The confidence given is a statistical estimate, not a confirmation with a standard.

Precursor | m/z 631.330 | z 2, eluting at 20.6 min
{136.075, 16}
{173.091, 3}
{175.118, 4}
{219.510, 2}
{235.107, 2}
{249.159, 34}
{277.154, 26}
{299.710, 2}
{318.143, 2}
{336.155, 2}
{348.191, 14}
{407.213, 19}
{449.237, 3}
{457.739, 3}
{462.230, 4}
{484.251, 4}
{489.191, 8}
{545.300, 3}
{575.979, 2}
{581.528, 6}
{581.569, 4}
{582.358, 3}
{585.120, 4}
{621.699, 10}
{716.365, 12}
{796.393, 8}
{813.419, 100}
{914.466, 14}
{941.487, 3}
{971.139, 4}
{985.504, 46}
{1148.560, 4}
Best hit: LYATPGNLQER
ID confidence: 0.99
Calculated mass: 1260.6463 Da
Share of listed intensity explained: 86%
Bond coverage: 7 of 10
From protein: 26S proteasome regulatory subunit (SS50377_13768, V6LZD4)
Residues: 725-735
Measured neutral mass: 1260.645 Da
Assignments:
175.118: y1
545.300: y4
716.365: y6
813.419: y7
407.213: y7++
914.466: y8
457.739: y8++
985.504: y9
1148.560: y10
277.154: b2
348.191: b3
449.237: b4
796.393: y7-NH3
484.251: y9-H2O++
249.159: a2
173.091: internal AT
235.107: internal YA
318.143: internal YAT-H2O
336.155: internal YAT
136.075: imm. Y

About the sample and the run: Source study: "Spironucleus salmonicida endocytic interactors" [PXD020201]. The origin of the sample is Spironucleus salmonicida. The sample: extract: native anti-HA co-immunoprecipitation eluate. Digestion protease: trypsin. The mass spectrometer was Orbitrap Fusion Lumos.